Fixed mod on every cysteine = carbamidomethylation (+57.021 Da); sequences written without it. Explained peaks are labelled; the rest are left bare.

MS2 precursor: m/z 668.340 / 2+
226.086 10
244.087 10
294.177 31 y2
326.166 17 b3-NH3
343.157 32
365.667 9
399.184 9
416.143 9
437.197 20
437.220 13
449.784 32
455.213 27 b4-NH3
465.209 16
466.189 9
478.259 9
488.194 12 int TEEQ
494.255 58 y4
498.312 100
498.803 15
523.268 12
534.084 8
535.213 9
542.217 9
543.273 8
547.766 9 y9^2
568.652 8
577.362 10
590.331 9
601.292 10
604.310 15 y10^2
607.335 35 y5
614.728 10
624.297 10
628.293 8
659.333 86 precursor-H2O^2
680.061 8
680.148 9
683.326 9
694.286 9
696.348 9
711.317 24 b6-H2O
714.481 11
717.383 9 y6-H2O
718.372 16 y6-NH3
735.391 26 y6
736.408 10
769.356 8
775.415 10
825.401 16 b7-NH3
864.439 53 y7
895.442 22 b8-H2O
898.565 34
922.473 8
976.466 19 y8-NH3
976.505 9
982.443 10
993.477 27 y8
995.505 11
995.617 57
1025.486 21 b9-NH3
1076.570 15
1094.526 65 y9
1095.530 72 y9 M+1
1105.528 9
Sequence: QLTEEQIAEFK
Assignment confidence: almost certain
Molecular formula: C59H94N14O21
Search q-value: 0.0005
Precursor neutral mass: 1334.665 Da
Residues whose order the peaks leave open: A8-E9, F10-K11

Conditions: Sample conditions: organism: Macaca fascicularis; material: sperm. Enzyme: trypsin. The mass spectrometer used for acquisition was timsTOF Pro.